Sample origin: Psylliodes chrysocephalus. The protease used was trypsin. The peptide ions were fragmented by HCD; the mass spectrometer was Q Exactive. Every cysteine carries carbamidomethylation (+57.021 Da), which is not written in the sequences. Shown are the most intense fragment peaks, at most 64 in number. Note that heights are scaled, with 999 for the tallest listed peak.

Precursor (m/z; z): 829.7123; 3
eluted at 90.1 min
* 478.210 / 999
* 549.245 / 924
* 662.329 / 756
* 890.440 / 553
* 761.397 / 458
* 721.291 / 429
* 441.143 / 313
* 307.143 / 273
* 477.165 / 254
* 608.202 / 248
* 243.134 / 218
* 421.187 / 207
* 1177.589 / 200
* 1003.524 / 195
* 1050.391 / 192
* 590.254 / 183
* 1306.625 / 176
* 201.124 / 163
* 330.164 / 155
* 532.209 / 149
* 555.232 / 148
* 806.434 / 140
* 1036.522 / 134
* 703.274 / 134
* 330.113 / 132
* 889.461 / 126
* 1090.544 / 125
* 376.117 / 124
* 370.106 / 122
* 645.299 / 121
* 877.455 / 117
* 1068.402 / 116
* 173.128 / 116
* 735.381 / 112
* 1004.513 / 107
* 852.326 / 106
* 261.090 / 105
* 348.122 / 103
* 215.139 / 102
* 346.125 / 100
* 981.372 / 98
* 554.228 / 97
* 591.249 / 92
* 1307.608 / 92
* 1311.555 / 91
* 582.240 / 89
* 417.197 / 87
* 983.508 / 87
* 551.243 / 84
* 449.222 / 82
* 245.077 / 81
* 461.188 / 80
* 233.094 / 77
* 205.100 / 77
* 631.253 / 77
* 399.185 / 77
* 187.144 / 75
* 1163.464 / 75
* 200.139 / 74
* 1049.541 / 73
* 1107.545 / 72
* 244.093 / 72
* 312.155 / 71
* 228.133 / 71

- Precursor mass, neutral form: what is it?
  The calculation (m/z − 1.00728) × 3 returns 2486.115 Da.

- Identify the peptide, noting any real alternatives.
  MTDEMIMESIESSLEVIAGNCK (high)

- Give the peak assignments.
  307.143,y2
421.187,y3
478.210,y4
549.245,y5
662.329,y6
761.397,y7
890.440,y8
1003.524,y9
1177.589,y11
1306.625,y12
233.094,b2
348.122,b3
477.165,b4
608.202,b5
721.291,b6
852.326,b7
981.372,b8
1068.402,b9
645.299,y6-NH3
330.113,b3-H2O
703.274,b6-H2O
1050.391,b9-H2O
205.100,a2
173.128,internal SI-CO
201.124,internal SI
215.139,internal IE-CO
243.134,internal IE
245.077,internal DE
261.090,internal EM
312.155,internal ESI-H2O
330.164,internal ESI
346.125,internal TDE
376.117,internal DEM
417.197,internal SIES

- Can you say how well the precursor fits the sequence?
  Expected m/z 829.7089; deviation +4.1 ppm.

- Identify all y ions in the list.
  y2, y3, y4, y5, y6, y7, y8, y9, y11 and y12.

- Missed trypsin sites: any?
  No missed sites.